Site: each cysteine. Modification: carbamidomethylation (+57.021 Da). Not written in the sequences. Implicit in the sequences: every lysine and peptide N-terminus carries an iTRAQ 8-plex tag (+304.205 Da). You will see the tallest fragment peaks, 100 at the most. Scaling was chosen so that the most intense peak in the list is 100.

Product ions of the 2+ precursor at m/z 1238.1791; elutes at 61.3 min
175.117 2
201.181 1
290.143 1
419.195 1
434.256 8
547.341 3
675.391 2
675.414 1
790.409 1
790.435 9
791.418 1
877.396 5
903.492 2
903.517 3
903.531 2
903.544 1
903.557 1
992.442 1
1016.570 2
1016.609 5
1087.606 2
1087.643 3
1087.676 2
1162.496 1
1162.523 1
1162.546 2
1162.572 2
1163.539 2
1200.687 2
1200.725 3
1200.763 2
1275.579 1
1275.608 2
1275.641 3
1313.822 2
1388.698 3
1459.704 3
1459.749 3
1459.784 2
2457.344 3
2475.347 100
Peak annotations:
790.435 b(4)
434.256 b(1)
877.396 y(7)
1016.609 b(6)
1200.725 b(8)
1459.749 y(13)
547.341 b(2)
1087.643 b(7)
1388.698 y(12)
903.517 b(5)
175.117 y(1)
675.391 b(3)
1275.608 y(11)
1313.822 b(9)
992.442 y(8)
419.195 y(3)
290.143 y(2)
1162.523 y(10)
Interpretation: ELQDIIAILGLDELSEEDR, probability 99%
PTMs: only the fixed ones; Calculated mass: 2474.3059 Da; Precursor error: +15.3 ppm; Backbone bonds with an ion: 14 of 18; Observed mass: 2474.344 Da

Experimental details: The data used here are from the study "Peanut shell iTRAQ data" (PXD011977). Biological source: Arachis hypogaea. Conditions of this sample: run type: fraction series; material: shell; extract: high-pH reversed-phase peptide fraction; itraq channels: mixed treatment conditions. Cleaved with trypsin. Instrument = TripleTOF 5600.